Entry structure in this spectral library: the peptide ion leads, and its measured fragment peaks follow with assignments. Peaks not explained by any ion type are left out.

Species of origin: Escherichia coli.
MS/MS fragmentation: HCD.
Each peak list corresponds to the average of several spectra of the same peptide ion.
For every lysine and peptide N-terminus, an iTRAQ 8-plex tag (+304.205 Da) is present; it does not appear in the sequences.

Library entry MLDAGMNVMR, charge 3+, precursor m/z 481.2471
104.054; 78 = imm(M)
158.094; 14 = y1-NH3
159.078; 13 = int. DA-CO
161.075; 9 = int. GM-CO
175.120; 63 = y1
186.125; 15 = int. NV-CO
187.073; 7 = int. DA
189.071; 8 = int. GM
214.120; 9 = int. NV
229.120; 17 = int. LD
244.095; 6 = int. DAG
246.093; 9 = int. MN
289.135; 19 = y2-NH3
303.115; 13 = int. GMN
305.212; 33 = cleaved tag
306.162; 20 = y2
405.230; 13 = y3
408.258; 18 = a1
436.254; 100 = b1
502.250; 9 = y4-NH3
519.274; 45 = y4
549.339; 15 = b2
650.315; 13 = y5
664.367; 52 = b3
707.338; 41 = y6
778.377; 22 = y7
792.422; 11 = b5
893.402; 13 = y8
Conf.: near certain, 99%

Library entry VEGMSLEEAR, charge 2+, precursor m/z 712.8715
102.056; 16 = imm(E)
104.054; 13 = imm(M)
158.093; 25 = y1-NH3
175.120; 92 = y1
229.133; 14 = y2-NH3
246.158; 100 = y2
305.211; 49 = cleaved tag
375.202; 25 = y3
376.287; 17 = a1
404.281; 71 = b1
504.246; 11 = y4
533.326; 21 = b2
590.345; 14 = b3
617.326; 9 = y5
704.364; 20 = y6
721.393; 9 = b4
808.417; 17 = b5
892.426; 54 = y8
1003.455; 12 = y9-H2O
1021.471; 71 = y9
1050.552; 11 = b7
Conf.: near certain, 99%